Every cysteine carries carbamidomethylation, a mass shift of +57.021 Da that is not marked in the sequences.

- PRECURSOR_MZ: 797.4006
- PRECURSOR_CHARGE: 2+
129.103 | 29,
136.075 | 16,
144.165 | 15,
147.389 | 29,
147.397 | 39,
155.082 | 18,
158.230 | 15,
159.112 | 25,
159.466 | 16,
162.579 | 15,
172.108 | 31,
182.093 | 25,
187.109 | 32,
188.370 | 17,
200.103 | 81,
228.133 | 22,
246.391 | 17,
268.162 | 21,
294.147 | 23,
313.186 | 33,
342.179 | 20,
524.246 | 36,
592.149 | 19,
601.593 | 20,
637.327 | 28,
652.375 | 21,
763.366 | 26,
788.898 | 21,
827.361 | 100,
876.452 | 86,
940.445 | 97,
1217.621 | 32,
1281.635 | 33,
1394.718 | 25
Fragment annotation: 129.103 -> y1-H2O, 172.108 -> a2, 182.093 -> b2-H2O, 200.103 -> b2, 228.133 -> int IN, 294.147 -> y2, 313.186 -> b3, 342.179 -> int INN, 524.246 -> b5-NH3, 637.327 -> b6-NH3, 763.366 -> y6-CH4SO, 788.898 -> p-NH3^2+, 827.361 -> y6, 876.452 -> y7-CH4SO, 940.445 -> y7, 1217.621 -> y10-CH4SO, 1394.718 -> y11
Proposed peptide: QAINNILFEQEM(ox)K
Reliability: 0.90
Also possible: none
Mods: oxidation on M12; Theoretical neutral mass: 1592.7868 Da; Cleavages seen: 5 of 12; Protein's organism: Trichoplusia ni; Observed mass: 1592.787 Da; Order not fixed by the main ion series: Q1-A2, N4-I6, F8-E11, M12-K13

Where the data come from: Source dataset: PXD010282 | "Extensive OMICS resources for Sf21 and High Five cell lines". Species in the dataset: Spodoptera frugiperda and Trichoplusia ni. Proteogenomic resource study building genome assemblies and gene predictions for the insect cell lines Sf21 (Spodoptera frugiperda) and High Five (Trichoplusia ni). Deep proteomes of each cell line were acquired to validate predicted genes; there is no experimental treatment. Experimental condition: strain: High Five; material: cells; extract: tryptic peptides, high pH reversed-phase prefractionated; method: MaxQuant Andromeda peak list, HCD FTMS. The proteins underwent trypsin digestion. Note that fragments of known charge are reported as if singly charged.